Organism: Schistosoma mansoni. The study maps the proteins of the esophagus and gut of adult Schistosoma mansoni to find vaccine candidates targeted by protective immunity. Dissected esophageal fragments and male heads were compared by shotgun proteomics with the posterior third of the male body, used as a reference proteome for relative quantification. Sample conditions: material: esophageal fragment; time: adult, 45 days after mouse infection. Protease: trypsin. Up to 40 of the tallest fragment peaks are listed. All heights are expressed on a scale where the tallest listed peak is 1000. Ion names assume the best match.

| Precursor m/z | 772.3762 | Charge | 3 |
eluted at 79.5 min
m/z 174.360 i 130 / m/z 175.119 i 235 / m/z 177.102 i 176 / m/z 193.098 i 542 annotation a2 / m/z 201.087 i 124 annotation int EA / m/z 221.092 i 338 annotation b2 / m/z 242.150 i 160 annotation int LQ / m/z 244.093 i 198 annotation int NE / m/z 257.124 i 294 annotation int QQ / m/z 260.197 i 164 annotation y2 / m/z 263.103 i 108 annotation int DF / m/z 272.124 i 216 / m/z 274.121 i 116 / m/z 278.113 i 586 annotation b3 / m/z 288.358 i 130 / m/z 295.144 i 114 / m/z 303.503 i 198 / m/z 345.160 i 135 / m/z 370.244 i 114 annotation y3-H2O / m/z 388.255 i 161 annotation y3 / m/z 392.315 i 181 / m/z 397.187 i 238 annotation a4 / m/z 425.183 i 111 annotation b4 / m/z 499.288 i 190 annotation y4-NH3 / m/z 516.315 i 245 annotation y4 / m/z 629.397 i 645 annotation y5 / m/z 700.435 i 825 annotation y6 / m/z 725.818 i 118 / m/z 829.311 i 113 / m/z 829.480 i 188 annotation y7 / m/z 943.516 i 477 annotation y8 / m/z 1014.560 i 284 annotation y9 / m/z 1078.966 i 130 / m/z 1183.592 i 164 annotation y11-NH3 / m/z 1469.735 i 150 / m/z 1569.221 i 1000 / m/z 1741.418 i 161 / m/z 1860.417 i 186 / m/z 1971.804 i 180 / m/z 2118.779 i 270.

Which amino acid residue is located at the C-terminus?
Lysine, i.e. K.

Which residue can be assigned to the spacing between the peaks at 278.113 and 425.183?
It works out to 147.070, which fits phenylalanine (F) (residue mass 147.068).

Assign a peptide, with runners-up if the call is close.
1) GYGFIDFVSEDAANEALQQIK (0.99)

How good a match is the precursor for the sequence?
m/z calculated: 772.3779. Resulting error: -2.1 ppm.